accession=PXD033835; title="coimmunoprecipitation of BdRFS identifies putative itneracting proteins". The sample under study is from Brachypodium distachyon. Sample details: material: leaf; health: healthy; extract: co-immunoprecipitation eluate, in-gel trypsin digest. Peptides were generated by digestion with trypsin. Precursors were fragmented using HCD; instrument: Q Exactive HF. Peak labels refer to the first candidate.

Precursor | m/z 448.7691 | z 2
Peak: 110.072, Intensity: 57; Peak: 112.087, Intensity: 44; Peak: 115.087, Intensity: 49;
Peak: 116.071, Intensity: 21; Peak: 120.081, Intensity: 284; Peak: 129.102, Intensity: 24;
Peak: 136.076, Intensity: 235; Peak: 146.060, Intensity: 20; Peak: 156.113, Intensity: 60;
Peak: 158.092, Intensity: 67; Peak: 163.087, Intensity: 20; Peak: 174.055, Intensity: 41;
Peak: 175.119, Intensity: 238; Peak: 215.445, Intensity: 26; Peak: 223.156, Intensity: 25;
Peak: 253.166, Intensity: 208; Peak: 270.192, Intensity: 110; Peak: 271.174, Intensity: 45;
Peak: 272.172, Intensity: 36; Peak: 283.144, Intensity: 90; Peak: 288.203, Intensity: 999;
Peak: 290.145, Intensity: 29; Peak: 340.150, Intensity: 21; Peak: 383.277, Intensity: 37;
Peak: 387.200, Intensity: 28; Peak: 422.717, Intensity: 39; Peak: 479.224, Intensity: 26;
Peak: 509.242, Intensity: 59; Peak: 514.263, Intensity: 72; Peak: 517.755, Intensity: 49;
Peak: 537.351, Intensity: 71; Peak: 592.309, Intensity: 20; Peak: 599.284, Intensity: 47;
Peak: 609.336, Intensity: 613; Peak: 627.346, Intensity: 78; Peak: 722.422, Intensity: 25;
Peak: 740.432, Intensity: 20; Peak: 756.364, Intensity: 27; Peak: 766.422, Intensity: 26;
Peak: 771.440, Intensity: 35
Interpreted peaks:
175.119: y1
288.203: y2
514.263: y4
627.346: y5
740.432: y6
270.192: b2
383.277: b3
609.336: b5
722.422: b6
158.092: y1-NH3
271.174: y2-NH3
253.166: b2-NH3
592.309: b5-NH3
340.150: internal IED[Dehydrated]
112.087: imm. R-NH3
Potential peptides:
  RLIED[Dehydrated]LR (confidence 60%)
  RLIE[Dehydrated]DLR (confidence 30%)
Taxon: Brachypodium distachyon; Measured neutral mass: 895.524 Da